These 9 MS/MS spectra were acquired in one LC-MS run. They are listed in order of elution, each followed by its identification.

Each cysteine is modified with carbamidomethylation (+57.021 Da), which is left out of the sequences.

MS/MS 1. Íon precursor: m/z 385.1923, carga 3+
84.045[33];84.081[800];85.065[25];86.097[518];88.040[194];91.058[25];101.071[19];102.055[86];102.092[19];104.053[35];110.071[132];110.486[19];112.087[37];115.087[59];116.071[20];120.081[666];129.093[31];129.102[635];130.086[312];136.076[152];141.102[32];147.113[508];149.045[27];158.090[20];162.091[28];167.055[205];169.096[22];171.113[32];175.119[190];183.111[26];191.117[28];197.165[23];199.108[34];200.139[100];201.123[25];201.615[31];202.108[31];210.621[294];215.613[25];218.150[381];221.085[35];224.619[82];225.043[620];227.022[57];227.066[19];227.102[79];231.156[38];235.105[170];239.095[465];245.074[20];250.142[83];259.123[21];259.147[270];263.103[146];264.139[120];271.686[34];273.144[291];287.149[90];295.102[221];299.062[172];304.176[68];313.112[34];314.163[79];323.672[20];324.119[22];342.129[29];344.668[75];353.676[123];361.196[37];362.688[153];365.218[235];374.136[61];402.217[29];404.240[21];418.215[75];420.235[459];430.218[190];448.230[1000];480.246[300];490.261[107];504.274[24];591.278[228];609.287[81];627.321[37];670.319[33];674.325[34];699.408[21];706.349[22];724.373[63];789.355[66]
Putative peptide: FRGSPEDFAK
Assignment confidence: 99%
Elemental formula: C52H76N14O16 | Calculated monoisotopic mass: 1152.5564 Da | Organism: Caulobacter vibrioides
Annotation: y1 = 147.113, y2 = 218.150, y3 = 365.218, y3^2+ = 183.111, y4 = 480.246, y5 = 609.287, y6^2+ = 353.676, b2 = 304.176, b3 = 361.196, b4 = 448.230, b4^2+ = 224.619, b5^2+ = 273.144, b6 = 674.325, b7 = 789.355, y1-18 = 129.102, y1-17 = 130.086, y2-18 = 200.139, y2-17 = 201.123, y5-18 = 591.278, y6-18^2+ = 344.668, b2-17 = 287.149, b4-18 = 430.218, b4-18^2+ = 215.613, b5-18^2+ = 264.139, a4 = 420.235, int(PED-18) = 324.119, int(PED) = 342.129, imm. E-18 = 84.045, imm. K-17 = 84.081, imm. D = 88.040, imm. E = 102.055, imm. R-17 = 112.087, imm. F = 120.081

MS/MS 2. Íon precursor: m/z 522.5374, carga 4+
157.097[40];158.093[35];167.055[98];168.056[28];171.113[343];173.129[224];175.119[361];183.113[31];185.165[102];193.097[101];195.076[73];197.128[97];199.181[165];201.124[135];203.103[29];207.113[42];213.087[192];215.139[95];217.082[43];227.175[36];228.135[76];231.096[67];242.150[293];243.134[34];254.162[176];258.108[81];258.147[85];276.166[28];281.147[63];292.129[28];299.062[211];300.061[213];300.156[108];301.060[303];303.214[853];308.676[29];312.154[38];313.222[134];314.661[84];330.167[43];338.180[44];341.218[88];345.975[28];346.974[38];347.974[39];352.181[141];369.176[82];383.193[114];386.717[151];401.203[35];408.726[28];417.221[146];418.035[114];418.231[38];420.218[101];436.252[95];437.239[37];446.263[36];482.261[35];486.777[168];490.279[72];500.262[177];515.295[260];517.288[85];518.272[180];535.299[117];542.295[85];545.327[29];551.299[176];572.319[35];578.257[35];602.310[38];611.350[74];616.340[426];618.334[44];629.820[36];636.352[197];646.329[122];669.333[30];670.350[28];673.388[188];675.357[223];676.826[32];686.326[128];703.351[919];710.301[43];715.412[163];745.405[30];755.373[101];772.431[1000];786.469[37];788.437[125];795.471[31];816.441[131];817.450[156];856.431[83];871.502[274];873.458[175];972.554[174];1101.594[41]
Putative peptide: RPYTQGLGLETVGVTPDKR
Assignment confidence: 99%
Elemental formula: C91H151N27O29 | Calculated monoisotopic mass: 2086.1171 Da | Organism: Caulobacter vibrioides
Annotation: y1 = 175.119, y2 = 303.214, y4 = 515.295, y4^2+ = 258.147, y5 = 616.340, y5^2+ = 308.676, y6 = 715.412, y7 = 772.431, y7^2+ = 386.717, y8 = 871.502, y8^2+ = 436.252, y9 = 972.554, y9^2+ = 486.777, y10 = 1101.594, y10^2+ = 551.299, y12^2+ = 636.352, b2 = 254.162, b3 = 417.221, b4 = 518.272, b5 = 646.329, b6 = 703.351, b6^2+ = 352.181, b7 = 816.441, b7^2+ = 408.726, b8 = 873.458, b8^2+ = 437.239, y1-17 = 158.093, y5-17^2+ = 300.156, y10-18^2+ = 542.295, b4-18 = 500.262, b5-18^2+ = 314.661, b6-17 = 686.326, b8-17 = 856.431, a4 = 490.279, a5 = 618.334, a6 = 675.357, a7 = 788.437, int(VG) = 157.097, int(GL) = 171.113, int(TV-28) = 173.129, int(TV-18) = 183.113, int(TV) = 201.124, int(ET-28) = 203.103, int(PD) = 213.087, int(LE-28) = 215.139, int(GLG) = 228.135, int(ET) = 231.096, int(LE) = 243.134, int(ETV-18) = 312.154, int(ETV) = 330.167, int(GLGL) = 341.218, int(GLET) = 401.203

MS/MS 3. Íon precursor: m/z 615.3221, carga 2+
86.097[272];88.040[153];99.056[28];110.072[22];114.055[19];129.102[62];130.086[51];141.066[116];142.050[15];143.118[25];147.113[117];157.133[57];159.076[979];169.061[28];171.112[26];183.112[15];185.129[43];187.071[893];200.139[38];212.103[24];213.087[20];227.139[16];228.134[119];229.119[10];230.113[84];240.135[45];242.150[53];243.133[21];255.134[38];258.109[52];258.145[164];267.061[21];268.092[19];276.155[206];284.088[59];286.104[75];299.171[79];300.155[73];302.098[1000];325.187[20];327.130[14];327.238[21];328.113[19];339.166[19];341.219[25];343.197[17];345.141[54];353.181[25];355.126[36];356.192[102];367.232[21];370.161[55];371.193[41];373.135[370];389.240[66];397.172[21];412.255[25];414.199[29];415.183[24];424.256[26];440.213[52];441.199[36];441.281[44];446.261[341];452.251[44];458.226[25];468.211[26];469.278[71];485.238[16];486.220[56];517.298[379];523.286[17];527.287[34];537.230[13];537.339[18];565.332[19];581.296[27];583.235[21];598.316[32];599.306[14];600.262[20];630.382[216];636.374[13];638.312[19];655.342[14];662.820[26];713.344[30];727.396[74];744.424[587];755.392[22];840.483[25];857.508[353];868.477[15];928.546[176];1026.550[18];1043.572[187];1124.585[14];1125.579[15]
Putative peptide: DADALNLAGIEK
Assignment confidence: 99%
Elemental formula: C52H88N14O20 | Calculated monoisotopic mass: 1228.6299 Da | Organism: Caulobacter vibrioides
Annotation: y1 = 147.113, y2 = 276.155, y3 = 389.240, y4 = 446.261, y5 = 517.298, y6 = 630.382, y7 = 744.424, y8 = 857.508, y9 = 928.546, y10 = 1043.572, b2 = 187.071, b3 = 302.098, b4 = 373.135, b5 = 486.220, b6 = 600.262, b7 = 713.344, y1-18 = 129.102, y1-17 = 130.086, y2-18 = 258.145, y7-17 = 727.396, y8-17 = 840.483, y10-17 = 1026.550, b2-18 = 169.061, b3-18 = 284.088, b4-18 = 355.126, b5-18 = 468.211, b6-17 = 583.235, a1 = 88.040, a2 = 159.076, a4 = 345.141, a5 = 458.226, int(GI-28) = 143.118, int(AL-28) = 157.133, int(GI) = 171.112, int(AL) = 185.129, int(LN-28) = 200.139, int(LN) = 228.134, int(LAG) = 242.150, int(IE) = 243.133, int(ADA) = 258.109, int(ALN) = 299.171, int(DAL) = 300.155, int(LNL) = 341.219, int(NLAG) = 356.192, int(ADAL) = 371.193, int(ALNL) = 412.255, int(DALN) = 414.199, imm. L/I = 86.097

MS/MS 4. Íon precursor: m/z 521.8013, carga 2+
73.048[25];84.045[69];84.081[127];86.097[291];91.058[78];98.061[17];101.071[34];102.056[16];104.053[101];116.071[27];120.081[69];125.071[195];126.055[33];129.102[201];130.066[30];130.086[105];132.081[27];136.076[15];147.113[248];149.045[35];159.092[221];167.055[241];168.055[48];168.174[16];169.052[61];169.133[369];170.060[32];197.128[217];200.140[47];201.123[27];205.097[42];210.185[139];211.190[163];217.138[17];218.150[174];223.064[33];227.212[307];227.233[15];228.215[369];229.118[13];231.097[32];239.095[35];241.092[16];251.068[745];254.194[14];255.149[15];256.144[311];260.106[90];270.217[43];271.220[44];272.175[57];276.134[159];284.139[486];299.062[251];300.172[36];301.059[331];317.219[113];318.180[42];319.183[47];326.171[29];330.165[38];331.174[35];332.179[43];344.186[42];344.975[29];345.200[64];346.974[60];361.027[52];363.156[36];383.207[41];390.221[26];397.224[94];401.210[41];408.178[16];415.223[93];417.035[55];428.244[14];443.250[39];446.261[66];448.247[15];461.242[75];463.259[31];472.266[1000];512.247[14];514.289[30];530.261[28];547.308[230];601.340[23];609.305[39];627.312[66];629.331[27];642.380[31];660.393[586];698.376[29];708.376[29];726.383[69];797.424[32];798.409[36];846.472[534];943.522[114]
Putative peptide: VPWLTEVAK
Assignment confidence: 99%
Elemental formula: C50H79N11O13 | Calculated monoisotopic mass: 1041.5859 Da | Organism: Caulobacter vibrioides
Annotation: y1 = 147.113, y2 = 218.150, y3 = 317.219, y4 = 446.261, y5 = 547.308, y6 = 660.393, y7 = 846.472, y8 = 943.522, y8^2+ = 472.266, b2 = 197.128, b3 = 383.207, b6 = 726.383, y1-18 = 129.102, y1-17 = 130.086, y2-18 = 200.140, y2-17 = 201.123, y6-18 = 642.380, y7-17^2+ = 415.223, y8-18^2+ = 463.259, b6-18 = 708.376, a2 = 169.133, int(EV) = 229.118, int(TE) = 231.097, int(PW-28) = 256.144, int(WL-28) = 272.175, int(PW) = 284.139, int(WL) = 300.172, int(TEV) = 330.165, int(PWL) = 397.224, int(LTEV) = 443.250, int(WLTE) = 530.261, int(PWLTE) = 627.312, imm. E-18 = 84.045, imm. K-17 = 84.081, imm. L/I = 86.097, imm. E = 102.056, imm. W = 159.092

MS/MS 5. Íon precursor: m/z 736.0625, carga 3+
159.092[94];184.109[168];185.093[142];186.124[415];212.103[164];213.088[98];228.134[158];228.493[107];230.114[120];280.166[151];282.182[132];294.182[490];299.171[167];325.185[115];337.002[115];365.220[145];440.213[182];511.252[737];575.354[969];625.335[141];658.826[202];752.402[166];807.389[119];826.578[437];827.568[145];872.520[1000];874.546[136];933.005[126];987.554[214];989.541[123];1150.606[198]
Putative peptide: QTINALETGKYDPSLPLAFK
Assignment confidence: 90%
Elemental formula: C101H160N24O31 | Calculated monoisotopic mass: 2205.1681 Da | Organism: Caulobacter vibrioides
Annotation: y2 = 294.182, y3 = 365.220, y5 = 575.354, y8 = 872.520, y9 = 987.554, b2 = 230.114, b2-18 = 212.103, b2-17 = 213.088, b3-18 = 325.185, b4-17 = 440.213, b5-17 = 511.252, b7-18 = 752.402, b12-18^2+ = 658.826, int(PS) = 185.093, int(GK) = 186.124, int(IN) = 228.134, int(PLA) = 282.182, int(INA) = 299.171

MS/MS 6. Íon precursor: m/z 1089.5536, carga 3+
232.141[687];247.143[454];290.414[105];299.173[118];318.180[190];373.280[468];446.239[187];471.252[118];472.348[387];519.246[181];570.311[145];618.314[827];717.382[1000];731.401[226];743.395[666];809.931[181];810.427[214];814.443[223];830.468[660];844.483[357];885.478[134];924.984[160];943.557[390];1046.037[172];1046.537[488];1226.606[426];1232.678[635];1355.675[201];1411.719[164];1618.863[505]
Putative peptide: FVAQIDAATGAMGWTQPTSTPIHAAPTVVDGR
Assignment confidence: 90%
Elemental formula: C144H224N40O45S | Calculated monoisotopic mass: 3265.6190 Da | Organism: Caulobacter vibrioides
Annotation: y2 = 232.141, y7 = 743.395, y8 = 814.443, y9 = 885.478, y12 = 1232.678, y16 = 1618.863, y16^2+ = 809.931, y20^2+ = 1046.037, b2 = 247.143, b3 = 318.180, b4 = 446.239, int(VAQ) = 299.173, y16^2+ M+1 = 810.427

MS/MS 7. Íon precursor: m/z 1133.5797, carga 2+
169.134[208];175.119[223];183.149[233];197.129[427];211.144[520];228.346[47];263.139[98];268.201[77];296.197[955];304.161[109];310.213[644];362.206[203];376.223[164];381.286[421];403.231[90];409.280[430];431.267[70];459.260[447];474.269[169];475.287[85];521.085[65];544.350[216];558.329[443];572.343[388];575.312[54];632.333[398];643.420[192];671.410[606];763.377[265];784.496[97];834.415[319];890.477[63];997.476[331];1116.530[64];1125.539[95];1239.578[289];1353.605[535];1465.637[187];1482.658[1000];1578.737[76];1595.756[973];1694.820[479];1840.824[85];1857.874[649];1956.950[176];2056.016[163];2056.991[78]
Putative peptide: LPVVYVIENNQYAMGTAVER
Assignment confidence: 99%
Elemental formula: C101H160N26O31S | Calculated monoisotopic mass: 2265.1464 Da | Organism: Caulobacter vibrioides
Annotation: y1 = 175.119, y2 = 304.161, y3 = 403.231, y4 = 474.269, y5 = 575.312, y6 = 632.333, y7 = 763.377, y8 = 834.415, y9 = 997.476, y10 = 1125.539, y11 = 1239.578, y12 = 1353.605, y13 = 1482.658, y14 = 1595.756, y15 = 1694.820, y16 = 1857.874, y17 = 1956.950, y18 = 2056.016, b2 = 211.144, b3 = 310.213, b4 = 409.280, b5 = 572.343, b6 = 671.410, b7 = 784.496, y13-17 = 1465.637, y14-17 = 1578.737, a2 = 183.149, a4 = 381.286, a5 = 544.350, a6 = 643.420, int(PV-28) = 169.134, int(PV) = 197.129, int(VY) = 263.139, int(PVV) = 296.197, int(VVY) = 362.206, int(YVI) = 376.223, int(PVVY) = 459.260, int(PVVYV) = 558.329

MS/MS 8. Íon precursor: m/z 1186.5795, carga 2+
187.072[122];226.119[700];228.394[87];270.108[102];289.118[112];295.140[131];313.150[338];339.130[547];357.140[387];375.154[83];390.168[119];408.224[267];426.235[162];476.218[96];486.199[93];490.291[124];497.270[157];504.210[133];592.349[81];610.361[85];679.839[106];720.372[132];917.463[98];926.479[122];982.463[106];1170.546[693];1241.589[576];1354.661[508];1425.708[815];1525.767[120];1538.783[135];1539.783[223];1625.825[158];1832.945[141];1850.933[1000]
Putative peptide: DATSFPQSIALASTFDTELTEK
Assignment confidence: 99%
Elemental formula: C104H162N24O39 | Calculated monoisotopic mass: 2371.1431 Da | Organism: Caulobacter vibrioides
Annotation: y4 = 490.291, y6 = 720.372, y8 = 982.463, y10 = 1170.546, y11 = 1241.589, y12 = 1354.661, y13 = 1425.708, y14 = 1538.783, y15 = 1625.825, y17 = 1850.933, b2 = 187.072, b4 = 375.154, y17-18 = 1832.945, y17-17^2+ = 917.463, b3-18 = 270.108, b4-18 = 357.140, b5-18 = 504.210, int(PQ) = 226.119, int(PQS-18) = 295.140, int(PQS) = 313.150, int(PQSI) = 426.235, int(PQSIA) = 497.270, y14 M+1 = 1539.783

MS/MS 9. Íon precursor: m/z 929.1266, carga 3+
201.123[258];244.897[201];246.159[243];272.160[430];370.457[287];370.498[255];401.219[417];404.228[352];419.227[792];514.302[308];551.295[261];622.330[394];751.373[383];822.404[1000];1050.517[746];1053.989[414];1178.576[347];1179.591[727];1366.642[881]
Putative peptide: SIAFIFPGQGSQSVGMGADLAEAFSAAR
Assignment confidence: 90%
Elemental formula: C123H189N33O39S | Calculated monoisotopic mass: 2784.3541 Da | Organism: Caulobacter vibrioides
Annotation: y2 = 246.159, y4 = 404.228, y5 = 551.295, y6 = 622.330, y7 = 751.373, y8 = 822.404, y10 = 1050.517, y12 = 1178.576, y14 = 1366.642, y22^2+ = 1053.989, b2 = 201.123, b3 = 272.160, b4 = 419.227, b4-18 = 401.219, b5-18 = 514.302

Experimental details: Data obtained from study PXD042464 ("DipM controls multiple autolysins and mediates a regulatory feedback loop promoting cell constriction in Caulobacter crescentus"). Sample organism: Caulobacter vibrioides. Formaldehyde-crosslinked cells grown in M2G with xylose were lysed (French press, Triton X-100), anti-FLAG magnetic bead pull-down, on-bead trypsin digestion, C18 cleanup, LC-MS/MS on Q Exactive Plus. Recorded for this sample: strain: NA1000 derivative; material: cells; extract: anti-FLAG co-immunoprecipitation after formaldehyde crosslinking. The digest was prepared with trypsin. Instrument: Q Exactive Plus (fragmentation by HCD).